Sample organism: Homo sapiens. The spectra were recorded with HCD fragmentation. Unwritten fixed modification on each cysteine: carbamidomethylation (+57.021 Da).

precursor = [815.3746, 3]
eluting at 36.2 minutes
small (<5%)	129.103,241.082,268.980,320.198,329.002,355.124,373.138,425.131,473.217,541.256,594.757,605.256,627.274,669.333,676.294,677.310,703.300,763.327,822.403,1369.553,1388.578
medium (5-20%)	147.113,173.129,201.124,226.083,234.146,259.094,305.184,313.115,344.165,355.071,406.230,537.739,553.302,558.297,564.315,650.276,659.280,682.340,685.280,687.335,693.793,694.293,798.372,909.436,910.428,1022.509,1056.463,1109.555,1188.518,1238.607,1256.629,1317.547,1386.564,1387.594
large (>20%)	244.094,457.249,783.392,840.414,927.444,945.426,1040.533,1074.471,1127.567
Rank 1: M(ox)PVITEEEENESLSGTEFTASK 99%
Modified residues: oxidation on M1 | Mass error: +2.9 ppm | Intensity explained: 81% | Bonds covered: 18 of 21 | Observed mass: 2443.102 Da | Order not shown by the fragments: M1-V3
Marked peaks:
y1: 147.113
y2: 234.146
y3: 305.184
y4: 406.230
y5: 553.302
y6: 682.340
y7: 783.392
y8: 840.414
y9: 927.444
y10: 1040.533
y11: 1127.567
b3: 344.165
b4: 457.249
b5: 558.297
b6: 687.335
b8: 945.426
b9: 1074.471
b10: 1188.518
b11: 1317.547
y1-H2O: 129.103
y8-H2O: 822.403
y9-H2O: 909.436
y9-NH3: 910.428
y10-H2O: 1022.509
y11-H2O: 1109.555
y12-H2O: 1238.607
y13-NH3++: 677.310
b6-H2O: 669.333
b7-H2O: 798.372
b9-H2O: 1056.463
b12-H2O: 1386.564
internal SL-CO: 173.129
internal SL: 201.124
internal EN-H2O: 226.083
internal EE-H2O: 241.082
internal EN: 244.094
internal EE: 259.094
internal EEN-H2O: 355.124
internal EEN: 373.138